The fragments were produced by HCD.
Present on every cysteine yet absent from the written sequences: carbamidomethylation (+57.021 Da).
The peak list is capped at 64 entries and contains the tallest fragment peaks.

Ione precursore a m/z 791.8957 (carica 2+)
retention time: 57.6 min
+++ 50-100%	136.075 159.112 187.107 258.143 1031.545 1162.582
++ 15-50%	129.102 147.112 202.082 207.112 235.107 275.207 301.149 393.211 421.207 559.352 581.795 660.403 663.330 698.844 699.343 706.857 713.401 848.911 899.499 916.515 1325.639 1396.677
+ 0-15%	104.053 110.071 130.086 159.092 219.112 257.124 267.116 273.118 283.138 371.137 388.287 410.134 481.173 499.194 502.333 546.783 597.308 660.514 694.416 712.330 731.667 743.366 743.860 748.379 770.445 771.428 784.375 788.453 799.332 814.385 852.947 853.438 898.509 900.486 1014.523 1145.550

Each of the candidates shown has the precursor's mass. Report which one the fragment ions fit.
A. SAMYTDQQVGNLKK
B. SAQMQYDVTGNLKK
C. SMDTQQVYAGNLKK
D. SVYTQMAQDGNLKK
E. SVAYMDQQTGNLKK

The peptide is SVAYMDQQTGNLKK (E). Compare the matched b and y ions: 6 for A, 7 for B, 6 for C, 9 for D and 19 for E.

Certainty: 99%
Identified fragments:
104.053,imm(M)
129.102,y1-H2O
130.086,y1-NH3
136.075,imm(Y)
147.112,y1
159.112,a2
187.107,b2
207.112,internal AY-CO
235.107,internal AY
257.124,internal QQ
258.143,b3
273.118,internal TGN
275.207,y2
388.287,y3
393.211,a4
410.134,internal YMD
421.207,b4
481.173,internal AYMD
502.333,y4
559.352,y5
581.795,y10^2
660.403,y6
663.330,y11^2
698.844,y12^2
699.343,y12^2 13C
748.379,y13^2
770.445,y7-H2O
771.428,y7-NH3
788.453,y7
898.509,y8-H2O
899.499,y8-NH3
916.515,y8
1014.523,y9-NH3
1031.545,y9
1145.550,y10-NH3
1162.582,y10
1325.639,y11
1396.677,y12